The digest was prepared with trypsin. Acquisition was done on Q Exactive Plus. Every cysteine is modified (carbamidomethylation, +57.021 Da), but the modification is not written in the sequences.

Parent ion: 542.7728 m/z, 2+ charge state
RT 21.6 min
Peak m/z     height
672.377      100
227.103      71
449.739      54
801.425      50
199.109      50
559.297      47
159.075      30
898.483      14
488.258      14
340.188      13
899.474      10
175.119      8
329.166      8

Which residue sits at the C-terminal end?
R, arginine.

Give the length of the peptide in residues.
10 residues.

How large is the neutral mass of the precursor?
M = (m/z − 1.00728) × 2 = 1083.531 Da.

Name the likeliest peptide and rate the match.
DAPELANQAR - 99%

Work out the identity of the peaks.
159.075 is a2 | 175.119 is y1 | 199.109 is int(PE-28) | 227.103 is int(PE) | 340.188 is int(PEL) | 449.739 is y8^2 | 488.258 is y4 | 559.297 is y5 | 672.377 is y6 | 801.425 is y7 | 898.483 is y8

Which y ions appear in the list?
y1, y4, y5, y6, y7 and y8.